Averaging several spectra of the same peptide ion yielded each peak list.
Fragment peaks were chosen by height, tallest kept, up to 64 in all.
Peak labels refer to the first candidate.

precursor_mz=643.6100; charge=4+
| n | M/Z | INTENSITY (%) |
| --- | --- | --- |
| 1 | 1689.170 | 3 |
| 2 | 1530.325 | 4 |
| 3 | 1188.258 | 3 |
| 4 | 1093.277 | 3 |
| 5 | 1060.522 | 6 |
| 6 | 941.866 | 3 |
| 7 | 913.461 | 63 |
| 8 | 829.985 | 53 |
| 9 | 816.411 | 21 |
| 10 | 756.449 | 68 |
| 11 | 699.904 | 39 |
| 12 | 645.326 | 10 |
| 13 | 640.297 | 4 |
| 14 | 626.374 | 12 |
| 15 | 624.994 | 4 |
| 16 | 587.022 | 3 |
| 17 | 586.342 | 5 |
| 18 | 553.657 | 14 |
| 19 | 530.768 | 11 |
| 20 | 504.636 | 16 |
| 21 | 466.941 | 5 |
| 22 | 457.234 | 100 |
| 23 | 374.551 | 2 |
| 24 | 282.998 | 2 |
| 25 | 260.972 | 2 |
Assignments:
ion	m/z
y7+	816.411
y8+ +P	913.461
y8++	457.234
y9+ +F	1060.522
y9++	530.768
b13++	699.904
b13+++	466.941
b14++ +I	756.449
b14+++	504.636
b15++ +F	829.985
b15+++	553.657
Call: VEIKRTVAAPSVFIFPPSDEQLK
Estimated confidence: tentative
Also possible: -

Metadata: Dissociation method: HCD.